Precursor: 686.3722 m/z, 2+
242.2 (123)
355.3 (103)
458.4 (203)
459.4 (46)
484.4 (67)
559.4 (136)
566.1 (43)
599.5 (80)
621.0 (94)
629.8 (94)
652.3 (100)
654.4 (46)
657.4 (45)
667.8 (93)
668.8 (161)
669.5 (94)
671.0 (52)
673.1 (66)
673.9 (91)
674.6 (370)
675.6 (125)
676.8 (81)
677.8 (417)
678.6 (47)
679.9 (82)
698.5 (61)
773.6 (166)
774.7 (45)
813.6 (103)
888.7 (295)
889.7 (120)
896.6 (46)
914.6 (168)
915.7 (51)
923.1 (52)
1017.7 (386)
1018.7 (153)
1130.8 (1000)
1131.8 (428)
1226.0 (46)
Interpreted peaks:
ion	m/z
y4	458.4
y5	559.4
y6	674.6
y7	773.6
y8	888.7
y9	1017.7
y10	1130.8
y10++	566.1
b2	242.2
b3	355.3
b4	484.4
b5	599.5
b6	698.5
b7	813.6
b8	914.6
b11	1226.0
y11-H2O++	621.0
b8-H2O	896.6
prec-H2O++	677.8
y4 isotope	459.4
y6 isotope	675.6
y7 isotope	774.7
y8 isotope	889.7
b8 isotope	915.7
y9 isotope	1018.7
y10 isotope	1131.8
Sequence: LQLEDVDTPLTK
Probability correct: 0.99
PTMs: none; Molecular formula: C60H102N14O22; Monoisotopic mass: 1370.7293 Da; Precursor error: +0.4 ppm; Share of listed intensity explained: 82%; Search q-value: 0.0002

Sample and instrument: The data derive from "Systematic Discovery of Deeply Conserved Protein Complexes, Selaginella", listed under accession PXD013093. Sample from Selaginella moellendorffii. Recorded for this sample: run type: fraction series; material: green tissue; extract: native protein extract, size exclusion chromatography; fraction: SEC fraction 04. Cleaved with trypsin. Instrument of acquisition: Orbitrap Fusion Lumos. Low-resolution MS/MS; allow 0.5 m/z on fragment masses.